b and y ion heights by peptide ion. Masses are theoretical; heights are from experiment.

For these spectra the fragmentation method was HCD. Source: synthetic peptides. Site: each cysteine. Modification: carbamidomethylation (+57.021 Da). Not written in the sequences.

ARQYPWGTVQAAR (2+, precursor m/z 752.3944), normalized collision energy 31
* 175.119: 0.660 <y1>
* 228.146: 0.330 <b2>
* 317.193: 0.090 <y3>
* 445.252: 0.080 <y4>
* 480.738: 0.090 <b8^2>
* 493.264: 0.140 <y9^2>
* 519.267: 0.200 <b4>
* 574.796: 0.090 <y10^2>
* 616.320: 0.070 <b5>
* 629.820: 0.080 <b11^2>
* 702.389: 0.170 <y7>
* 802.399: 0.100 <b6>
* 888.469: 0.130 <y8>
* 960.469: 0.130 <b8>
* 985.521: 1.000 <y9>
* 1059.537: 0.140 <b9>
* 1148.585: 0.270 <y10>
* 1258.633: 0.090 <b11>
* 1276.643: 0.330 <y11>
* 1329.670: 0.250 <b12>

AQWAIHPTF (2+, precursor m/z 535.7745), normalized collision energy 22
* 166.086: 0.370 <y1>
* 200.103: 0.550 <b2>
* 267.134: 0.020 <y2>
* 364.187: 0.090 <y3>
* 386.182: 0.080 <b3>
* 436.227: 0.070 <y7^2>
* 453.235: 0.100 <b8^2>
* 457.219: 0.060 <b4>
* 500.256: 0.040 <y8^2>
* 501.246: 0.110 <y4>
* 570.303: 0.040 <b5>
* 614.330: 0.080 <y5>
* 685.367: 0.200 <y6>
* 707.362: 0.050 <b6>
* 871.446: 1.000 <y7>
* 905.463: 0.170 <b8>

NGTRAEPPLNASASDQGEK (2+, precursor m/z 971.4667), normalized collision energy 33
* 147.113: 0.110 <y1>
* 276.155: 0.050 <y2>
* 333.177: 0.290 <y3>
* 429.220: 0.040 <b4>
* 461.235: 0.410 <y4>
* 500.258: 0.080 <b5>
* 525.770: 0.040 <b10^2>
* 561.289: 0.030 <b11^2>
* 576.262: 0.110 <y5>
* 629.300: 1.000 <b6>
* 657.320: 0.030 <y13^2>
* 663.294: 0.190 <y6>
* 726.353: 0.050 <b7>
* 734.332: 0.120 <y7>
* 821.364: 0.180 <y8>
* 833.893: 0.030 <b17^2>
* 892.401: 0.140 <y9>
* 914.445: 0.070 <y18^2>
* 936.490: 0.170 <b9>
* 1006.444: 0.140 <y10>
* 1050.533: 0.160 <b10>
* 1121.570: 0.150 <b11>
* 1208.602: 0.140 <b12>
* 1216.580: 0.030 <y12>
* 1279.639: 0.120 <b13>
* 1313.633: 0.520 <y13>
* 1366.671: 0.080 <b14>
* 1481.698: 0.320 <b15>
* 1609.756: 0.030 <b16>

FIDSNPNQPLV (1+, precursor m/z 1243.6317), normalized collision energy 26
* 231.170: 0.030 <y2>
* 328.223: 0.080 <y3>
* 376.187: 0.040 <b3>
* 456.282: 0.100 <y4>
* 577.262: 0.180 <b5>
* 667.377: 1.000 <y6>
* 674.314: 0.060 <b6>
* 781.420: 0.090 <y7>
* 788.357: 0.120 <b7>
* 916.416: 0.960 <b8>
* 1013.469: 0.040 <b9>
* 1126.553: 0.160 <b10>